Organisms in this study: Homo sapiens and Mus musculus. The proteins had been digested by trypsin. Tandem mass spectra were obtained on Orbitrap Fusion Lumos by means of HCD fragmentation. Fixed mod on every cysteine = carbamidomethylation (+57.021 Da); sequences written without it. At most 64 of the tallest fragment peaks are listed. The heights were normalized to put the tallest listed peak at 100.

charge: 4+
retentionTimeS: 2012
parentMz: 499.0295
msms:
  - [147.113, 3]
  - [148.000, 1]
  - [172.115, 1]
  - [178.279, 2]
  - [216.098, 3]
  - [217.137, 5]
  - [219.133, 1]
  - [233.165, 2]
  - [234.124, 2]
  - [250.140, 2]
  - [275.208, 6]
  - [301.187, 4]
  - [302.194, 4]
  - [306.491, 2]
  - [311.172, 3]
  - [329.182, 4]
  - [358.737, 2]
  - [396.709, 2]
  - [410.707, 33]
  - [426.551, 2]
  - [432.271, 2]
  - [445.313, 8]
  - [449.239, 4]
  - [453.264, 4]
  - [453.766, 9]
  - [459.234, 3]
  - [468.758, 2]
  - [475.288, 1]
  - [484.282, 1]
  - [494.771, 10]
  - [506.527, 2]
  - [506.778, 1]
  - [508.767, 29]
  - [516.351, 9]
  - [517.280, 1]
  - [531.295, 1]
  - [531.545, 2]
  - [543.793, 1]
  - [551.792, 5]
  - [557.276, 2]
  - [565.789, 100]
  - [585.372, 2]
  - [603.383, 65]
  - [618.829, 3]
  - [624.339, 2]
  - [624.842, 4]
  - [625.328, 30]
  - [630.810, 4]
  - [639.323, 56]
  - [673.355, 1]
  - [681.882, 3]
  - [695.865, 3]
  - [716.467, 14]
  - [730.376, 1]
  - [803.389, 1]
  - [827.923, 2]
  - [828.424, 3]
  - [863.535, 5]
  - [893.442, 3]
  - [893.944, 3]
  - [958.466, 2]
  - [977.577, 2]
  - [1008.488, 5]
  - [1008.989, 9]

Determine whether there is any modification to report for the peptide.
None to report.

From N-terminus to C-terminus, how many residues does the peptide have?
Number of residues: 18.

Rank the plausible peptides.
RARDYSAPVNFISAGLKK
ID confidence: 0.99
Other possibilities: none close

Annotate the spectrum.
y1 = 147.113, y2 = 275.208, y4 = 445.313, y5 = 516.351, y6 = 603.383, y6(2+) = 302.194, y7 = 716.467, y7(2+) = 358.737, y8 = 863.535, y8(2+) = 432.271, y9 = 977.577, b4(2+) = 250.140, b7(2+) = 410.707, b8(2+) = 459.234, b8(3+) = 306.491, b9(2+) = 508.767, b10(2+) = 565.789, b11(2+) = 639.323, b11(3+) = 426.551, b12(2+) = 695.865, y6-18 = 585.372, b10-17(2+) = 557.276, b11-17(2+) = 630.810, b13-18(2+) = 730.376, prec-17(4+) = 494.771, internal SAG = 216.098, internal PVN = 311.172, internal ISAG = 329.182

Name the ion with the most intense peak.
m/z 565.789 is identified as b10(2+), representing the first 10 residues (RARDYSAPVN), charge 2+.

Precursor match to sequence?
The computed m/z is 499.0299; the error is therefore -0.8 ppm.

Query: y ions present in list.
y1, y2, y4, y5, y6, y7, y8 and y9.

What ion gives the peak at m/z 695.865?
Identity of m/z 695.865: b12(2+) - the first 12 residues (RARDYSAPVNFI), charge 2+.